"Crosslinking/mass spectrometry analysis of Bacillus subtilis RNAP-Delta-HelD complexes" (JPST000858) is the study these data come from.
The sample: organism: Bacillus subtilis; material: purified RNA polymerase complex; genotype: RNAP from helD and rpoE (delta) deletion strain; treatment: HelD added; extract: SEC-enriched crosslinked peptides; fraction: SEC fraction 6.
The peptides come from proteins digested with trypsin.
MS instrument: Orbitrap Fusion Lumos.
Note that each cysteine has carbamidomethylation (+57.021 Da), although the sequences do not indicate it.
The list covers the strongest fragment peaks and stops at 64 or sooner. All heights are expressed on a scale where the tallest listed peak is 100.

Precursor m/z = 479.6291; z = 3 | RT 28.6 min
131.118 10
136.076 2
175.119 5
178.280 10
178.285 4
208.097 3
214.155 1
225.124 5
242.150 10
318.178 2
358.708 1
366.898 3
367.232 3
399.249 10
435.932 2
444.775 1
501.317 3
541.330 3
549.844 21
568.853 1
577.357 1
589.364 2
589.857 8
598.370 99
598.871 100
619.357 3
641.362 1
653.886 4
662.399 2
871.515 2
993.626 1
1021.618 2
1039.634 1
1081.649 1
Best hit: IQPPLLRPLAYR (near certain)
Intensity explained: 87% | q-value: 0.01 | Order taken from the database: L6-R7, P8-Y11
Fragment assignments: 175.119: y1; 619.357: y5; 444.775: y7^2; 501.317: y8^2; 549.844: y9^2; 366.898: y9^3; 598.370: y10^2; 399.249: y10^3; 662.399: y11^2; 242.150: b2; 871.515: y7-17; 1081.649: y9-17; 541.330: y9-17^2; 589.857: y10-17^2; 653.886: y11-17^2; 225.124: b2-17; 214.155: a2; 136.076: Imm-Y; 367.232: y9^3 iso1; 598.871: y10^2 iso1